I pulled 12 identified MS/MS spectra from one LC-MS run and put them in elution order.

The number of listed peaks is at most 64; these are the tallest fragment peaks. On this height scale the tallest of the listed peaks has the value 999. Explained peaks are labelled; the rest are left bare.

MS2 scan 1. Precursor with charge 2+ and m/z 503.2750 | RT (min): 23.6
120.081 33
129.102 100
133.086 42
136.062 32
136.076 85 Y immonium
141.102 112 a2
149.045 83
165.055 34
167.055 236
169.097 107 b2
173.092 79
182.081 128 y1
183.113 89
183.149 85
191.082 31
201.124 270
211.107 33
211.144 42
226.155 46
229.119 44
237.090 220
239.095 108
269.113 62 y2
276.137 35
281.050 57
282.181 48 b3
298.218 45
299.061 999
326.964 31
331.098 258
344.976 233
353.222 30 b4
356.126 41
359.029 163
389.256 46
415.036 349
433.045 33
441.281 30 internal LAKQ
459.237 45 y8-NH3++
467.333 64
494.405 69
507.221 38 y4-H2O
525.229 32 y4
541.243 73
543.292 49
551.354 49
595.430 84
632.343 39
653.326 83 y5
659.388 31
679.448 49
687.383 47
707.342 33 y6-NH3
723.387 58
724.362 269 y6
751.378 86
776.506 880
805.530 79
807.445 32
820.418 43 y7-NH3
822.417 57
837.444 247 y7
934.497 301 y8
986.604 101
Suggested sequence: APLAKQQSY - secure
Elemental formula: C45H72N12O14
Explained intensity: 23%
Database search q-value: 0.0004
Protein: Intermembrane lipid transfer protein VPS13B (VPS13B, Q7Z7G8)
Protein positions: 1003-1011
Residues the ladder does not order: none

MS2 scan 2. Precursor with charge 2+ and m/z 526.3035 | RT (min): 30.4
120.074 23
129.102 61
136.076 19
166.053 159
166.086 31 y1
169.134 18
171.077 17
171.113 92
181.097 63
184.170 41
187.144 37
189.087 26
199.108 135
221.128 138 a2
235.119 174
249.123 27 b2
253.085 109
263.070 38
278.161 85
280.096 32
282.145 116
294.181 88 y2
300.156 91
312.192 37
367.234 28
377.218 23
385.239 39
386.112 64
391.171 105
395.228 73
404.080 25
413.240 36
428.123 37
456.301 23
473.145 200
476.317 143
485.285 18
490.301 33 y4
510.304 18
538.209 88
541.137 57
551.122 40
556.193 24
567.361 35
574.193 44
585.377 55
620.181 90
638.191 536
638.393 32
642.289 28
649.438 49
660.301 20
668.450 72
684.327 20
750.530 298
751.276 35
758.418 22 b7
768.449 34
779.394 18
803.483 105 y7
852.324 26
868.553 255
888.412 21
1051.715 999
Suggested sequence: TFGQKPVKF - probable
Elemental formula: C51H78N12O12
Explained intensity: 8%
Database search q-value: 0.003
Protein: SWI/SNF-related matrix-associated actin-dependent regulator of chromatin subfamily B member 1 (SMARCB1, Q12824)
Protein positions: 9-17
Residues the ladder does not order: T1-F2, G3-K5, P6-V7

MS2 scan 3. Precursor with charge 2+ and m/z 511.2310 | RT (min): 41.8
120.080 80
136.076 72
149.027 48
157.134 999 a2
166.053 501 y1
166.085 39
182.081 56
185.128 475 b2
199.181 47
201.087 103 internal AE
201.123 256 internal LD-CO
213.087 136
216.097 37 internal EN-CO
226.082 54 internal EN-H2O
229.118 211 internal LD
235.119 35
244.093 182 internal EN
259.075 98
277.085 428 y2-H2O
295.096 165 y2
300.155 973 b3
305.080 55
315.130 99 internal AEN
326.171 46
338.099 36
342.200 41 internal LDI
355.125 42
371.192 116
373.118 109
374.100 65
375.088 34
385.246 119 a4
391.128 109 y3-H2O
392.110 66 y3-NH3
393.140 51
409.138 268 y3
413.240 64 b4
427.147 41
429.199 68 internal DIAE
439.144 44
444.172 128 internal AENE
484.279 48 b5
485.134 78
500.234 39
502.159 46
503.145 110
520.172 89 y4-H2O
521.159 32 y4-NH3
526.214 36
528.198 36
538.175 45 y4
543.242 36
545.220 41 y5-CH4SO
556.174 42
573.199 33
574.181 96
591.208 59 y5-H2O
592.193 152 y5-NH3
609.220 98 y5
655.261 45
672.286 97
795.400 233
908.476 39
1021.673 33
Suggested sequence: ALDIAENEM(ox) - secure
Elemental formula: C41H68N10O18S
Explained intensity: 72%
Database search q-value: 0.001
Protein: Adenosylhomocysteinase (AHCY, P23526)
Protein positions: 21-29
Residues the ladder does not order: A1-L2

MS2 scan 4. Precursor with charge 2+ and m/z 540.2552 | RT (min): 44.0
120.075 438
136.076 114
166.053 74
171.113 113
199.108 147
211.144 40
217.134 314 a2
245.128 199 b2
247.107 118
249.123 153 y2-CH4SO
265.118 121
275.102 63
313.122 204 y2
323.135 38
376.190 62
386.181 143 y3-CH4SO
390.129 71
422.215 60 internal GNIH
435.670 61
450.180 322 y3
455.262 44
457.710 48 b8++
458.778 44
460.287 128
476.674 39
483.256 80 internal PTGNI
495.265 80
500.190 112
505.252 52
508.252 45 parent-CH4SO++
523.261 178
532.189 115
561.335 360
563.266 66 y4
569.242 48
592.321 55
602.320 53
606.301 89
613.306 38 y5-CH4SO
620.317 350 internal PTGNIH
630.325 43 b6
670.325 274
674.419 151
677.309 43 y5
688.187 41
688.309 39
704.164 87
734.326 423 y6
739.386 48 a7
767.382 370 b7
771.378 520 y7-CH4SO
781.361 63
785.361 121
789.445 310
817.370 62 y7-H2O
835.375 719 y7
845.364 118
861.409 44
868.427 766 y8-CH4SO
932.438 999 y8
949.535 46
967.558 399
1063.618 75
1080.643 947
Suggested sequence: FPTGNIHM(ox)F - secure
Elemental formula: C50H70N12O13S
Explained intensity: 52%
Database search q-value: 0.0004
Protein: DnaJ homolog subfamily C member 18 (DNAJC18, Q9H819)
Protein positions: 184-192
Residues the ladder does not order: none

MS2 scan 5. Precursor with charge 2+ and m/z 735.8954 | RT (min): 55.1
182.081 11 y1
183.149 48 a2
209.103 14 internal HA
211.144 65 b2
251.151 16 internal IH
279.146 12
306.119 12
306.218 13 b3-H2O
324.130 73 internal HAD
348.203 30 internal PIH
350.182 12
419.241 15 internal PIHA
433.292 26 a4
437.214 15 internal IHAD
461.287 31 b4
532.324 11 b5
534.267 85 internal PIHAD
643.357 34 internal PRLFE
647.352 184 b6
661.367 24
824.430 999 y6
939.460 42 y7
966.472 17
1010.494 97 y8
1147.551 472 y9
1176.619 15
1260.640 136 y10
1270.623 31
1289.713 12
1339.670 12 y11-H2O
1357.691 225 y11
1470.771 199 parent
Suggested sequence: IPIHADPRLFEY - secure
Elemental formula: C70H103N17O18
Explained intensity: 95%
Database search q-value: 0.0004
Protein: DNA-directed RNA polymerases I and III subunit RPAC1 (POLR1C, O15160)
Protein positions: 113-124
Residues the ladder does not order: P7-E11

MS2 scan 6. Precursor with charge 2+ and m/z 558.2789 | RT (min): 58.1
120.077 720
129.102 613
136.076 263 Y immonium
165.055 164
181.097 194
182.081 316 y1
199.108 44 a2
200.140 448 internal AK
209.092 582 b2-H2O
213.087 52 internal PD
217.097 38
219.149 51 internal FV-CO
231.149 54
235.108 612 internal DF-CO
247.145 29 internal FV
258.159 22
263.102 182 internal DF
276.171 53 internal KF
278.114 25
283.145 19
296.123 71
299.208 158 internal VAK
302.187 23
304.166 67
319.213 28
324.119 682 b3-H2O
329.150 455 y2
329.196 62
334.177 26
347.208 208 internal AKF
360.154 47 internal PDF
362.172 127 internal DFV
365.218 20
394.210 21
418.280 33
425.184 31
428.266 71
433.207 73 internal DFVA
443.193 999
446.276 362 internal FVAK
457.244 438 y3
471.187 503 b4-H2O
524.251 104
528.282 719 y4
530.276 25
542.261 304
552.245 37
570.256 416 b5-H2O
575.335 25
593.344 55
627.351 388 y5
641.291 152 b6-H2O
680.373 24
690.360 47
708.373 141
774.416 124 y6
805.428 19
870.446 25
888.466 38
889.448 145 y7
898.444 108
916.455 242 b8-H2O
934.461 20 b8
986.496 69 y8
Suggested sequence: EPDFVAKFY - secure
Elemental formula: C55H74N10O15
Explained intensity: 65%
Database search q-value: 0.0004
Protein: Uncharacterized protein C14orf119 (C14orf119, Q9NWQ9)
Protein positions: 122-130
Residues the ladder does not order: none

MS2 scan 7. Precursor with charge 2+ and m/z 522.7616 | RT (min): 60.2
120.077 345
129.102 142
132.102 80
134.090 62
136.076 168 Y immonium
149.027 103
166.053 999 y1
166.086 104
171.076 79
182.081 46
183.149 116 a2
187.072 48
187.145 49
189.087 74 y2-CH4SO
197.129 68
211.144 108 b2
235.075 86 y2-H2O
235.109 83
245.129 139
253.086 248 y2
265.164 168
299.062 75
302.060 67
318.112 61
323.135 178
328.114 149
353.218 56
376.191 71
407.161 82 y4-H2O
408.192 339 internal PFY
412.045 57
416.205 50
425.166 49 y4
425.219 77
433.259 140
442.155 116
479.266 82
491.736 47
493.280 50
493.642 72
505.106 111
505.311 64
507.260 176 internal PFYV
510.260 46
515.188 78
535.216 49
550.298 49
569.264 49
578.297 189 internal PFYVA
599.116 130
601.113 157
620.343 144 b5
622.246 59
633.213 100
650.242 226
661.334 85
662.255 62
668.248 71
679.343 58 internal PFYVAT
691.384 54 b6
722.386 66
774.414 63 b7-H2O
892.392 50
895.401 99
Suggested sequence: IPFYVATSM(ox) - secure
Elemental formula: C49H73N9O14S
Explained intensity: 40%
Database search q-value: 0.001
Protein: Inactive hydroxysteroid dehydrogenase-like protein 1 (HSDL1, Q3SXM5)
Protein positions: 247-255
Residues the ladder does not order: I1-P2, F3-V5

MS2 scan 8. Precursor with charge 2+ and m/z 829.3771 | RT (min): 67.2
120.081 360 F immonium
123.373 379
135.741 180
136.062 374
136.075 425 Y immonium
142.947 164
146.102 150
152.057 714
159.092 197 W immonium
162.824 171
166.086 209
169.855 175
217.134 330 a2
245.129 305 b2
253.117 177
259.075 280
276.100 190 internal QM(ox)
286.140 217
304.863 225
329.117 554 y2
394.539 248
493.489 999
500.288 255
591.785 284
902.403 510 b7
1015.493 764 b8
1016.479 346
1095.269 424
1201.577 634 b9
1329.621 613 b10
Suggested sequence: FPIEYHDIWQM(ox)Y - probable
Elemental formula: C80H104N16O21S
Explained intensity: 45%
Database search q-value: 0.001
Protein: Ribonucleoside-diphosphate reductase subunit M2 (RRM2, P31350)
Protein positions: 83-94
Residues the ladder does not order: F1-P2, I3-D7, M11-Y12

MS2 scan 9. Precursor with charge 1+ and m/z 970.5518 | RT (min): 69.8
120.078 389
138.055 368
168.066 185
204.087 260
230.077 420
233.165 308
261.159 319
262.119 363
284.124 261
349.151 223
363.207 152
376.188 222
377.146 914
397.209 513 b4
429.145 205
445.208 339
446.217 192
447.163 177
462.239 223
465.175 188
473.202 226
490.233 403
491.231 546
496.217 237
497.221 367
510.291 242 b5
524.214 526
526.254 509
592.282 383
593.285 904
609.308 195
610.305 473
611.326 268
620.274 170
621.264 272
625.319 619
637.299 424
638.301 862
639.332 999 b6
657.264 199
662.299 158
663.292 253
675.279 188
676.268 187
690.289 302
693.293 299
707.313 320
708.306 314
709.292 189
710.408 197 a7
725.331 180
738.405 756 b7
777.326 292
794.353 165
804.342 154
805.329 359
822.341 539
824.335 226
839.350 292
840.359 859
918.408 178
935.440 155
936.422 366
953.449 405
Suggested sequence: LPADLEVTL - probable
Elemental formula: C44H75N9O15
Explained intensity: 12%
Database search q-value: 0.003
Protein: Radical S-adenosyl methionine domain-containing protein 1, mitochondrial (RSAD1, Q9HA92)
Protein positions: 122-130
Residues the ladder does not order: L1-D4, T8-L9

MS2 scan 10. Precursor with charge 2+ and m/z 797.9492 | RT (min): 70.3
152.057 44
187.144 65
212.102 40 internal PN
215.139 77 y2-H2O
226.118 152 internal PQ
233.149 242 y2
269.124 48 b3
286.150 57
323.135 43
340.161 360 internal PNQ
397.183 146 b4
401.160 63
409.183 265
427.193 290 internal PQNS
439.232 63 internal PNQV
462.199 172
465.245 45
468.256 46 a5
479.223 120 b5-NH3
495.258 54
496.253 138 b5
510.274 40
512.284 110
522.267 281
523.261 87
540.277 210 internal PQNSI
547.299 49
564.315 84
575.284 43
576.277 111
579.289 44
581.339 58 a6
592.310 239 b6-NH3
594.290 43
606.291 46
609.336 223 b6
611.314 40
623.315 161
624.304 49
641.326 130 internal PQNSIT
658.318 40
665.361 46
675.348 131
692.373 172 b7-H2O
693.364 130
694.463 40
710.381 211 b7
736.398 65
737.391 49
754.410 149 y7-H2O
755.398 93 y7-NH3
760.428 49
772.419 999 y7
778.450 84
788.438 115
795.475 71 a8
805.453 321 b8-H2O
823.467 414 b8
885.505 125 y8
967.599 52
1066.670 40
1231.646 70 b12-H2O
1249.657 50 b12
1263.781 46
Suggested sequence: GPNQVITLPQNSITL - secure
Elemental formula: C70H119N19O23
Explained intensity: 65%
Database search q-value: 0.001
Protein: Dyslexia-associated protein KIAA0319-like protein (KIAA0319L, Q8IZA0)
Protein positions: 508-522
Residues the ladder does not order: G1-N3, P9-S12, T14-L15

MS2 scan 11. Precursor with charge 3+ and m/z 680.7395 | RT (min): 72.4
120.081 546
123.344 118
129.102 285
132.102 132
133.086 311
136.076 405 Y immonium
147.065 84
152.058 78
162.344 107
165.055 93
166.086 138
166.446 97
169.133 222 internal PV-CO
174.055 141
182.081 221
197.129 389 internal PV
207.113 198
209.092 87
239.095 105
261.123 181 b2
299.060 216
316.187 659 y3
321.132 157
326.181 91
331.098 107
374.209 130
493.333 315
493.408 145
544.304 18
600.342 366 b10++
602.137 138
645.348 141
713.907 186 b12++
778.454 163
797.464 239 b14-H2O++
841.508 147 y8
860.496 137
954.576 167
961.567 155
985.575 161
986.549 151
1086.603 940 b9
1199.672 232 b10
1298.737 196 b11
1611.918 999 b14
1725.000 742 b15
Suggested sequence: YPKGREILELVQKGIPVT - probable
Elemental formula: C94H158N24O26
Explained intensity: 53%
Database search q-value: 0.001
Protein: E3 ubiquitin-protein ligase RNF149 (RNF149, Q8NC42)
Protein positions: 165-182
Residues the ladder does not order: Y1-P2, K3-E9, K13-G14, P16-T18

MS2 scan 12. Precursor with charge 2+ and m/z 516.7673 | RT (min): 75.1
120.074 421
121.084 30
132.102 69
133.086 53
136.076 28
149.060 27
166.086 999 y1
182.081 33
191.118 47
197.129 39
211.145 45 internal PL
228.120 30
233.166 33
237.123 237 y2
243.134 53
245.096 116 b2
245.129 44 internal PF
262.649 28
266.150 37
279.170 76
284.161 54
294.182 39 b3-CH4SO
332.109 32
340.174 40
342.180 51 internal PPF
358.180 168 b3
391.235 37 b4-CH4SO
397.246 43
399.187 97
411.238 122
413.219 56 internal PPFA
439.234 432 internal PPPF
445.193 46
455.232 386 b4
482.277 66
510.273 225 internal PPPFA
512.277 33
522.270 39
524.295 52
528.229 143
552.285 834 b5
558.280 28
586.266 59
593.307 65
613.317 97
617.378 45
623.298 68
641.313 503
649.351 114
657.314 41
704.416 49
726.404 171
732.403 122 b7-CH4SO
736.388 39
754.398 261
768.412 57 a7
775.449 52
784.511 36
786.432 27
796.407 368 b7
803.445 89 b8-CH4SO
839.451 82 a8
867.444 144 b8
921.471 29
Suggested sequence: M(ox)PLPPPFAF - secure
Elemental formula: C52H73N9O11S
Explained intensity: 57%
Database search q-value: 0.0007
Protein: E3 ubiquitin-protein ligase synoviolin (SYVN1, Q86TM6)
Protein positions: 463-471
Residues the ladder does not order: M1-P2, P6-F7

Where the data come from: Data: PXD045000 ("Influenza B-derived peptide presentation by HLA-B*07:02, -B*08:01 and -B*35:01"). The sample derives from Homo sapiens. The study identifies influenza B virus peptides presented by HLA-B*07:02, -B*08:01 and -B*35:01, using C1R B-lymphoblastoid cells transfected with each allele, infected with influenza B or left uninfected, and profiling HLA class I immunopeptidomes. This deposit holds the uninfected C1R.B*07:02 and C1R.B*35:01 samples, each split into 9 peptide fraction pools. The sample: strain: C1R.B*35:01; material: B-lymphoblastoid cells; genotype: transfected with HLA-B*35:01; treatment: uninfected; extract: HLA class I peptides immunopurified with W6/32 antibody; fraction: pool 6. A protease was not used on the sample before the peptides were measured. Spectra were acquired on Q Exactive.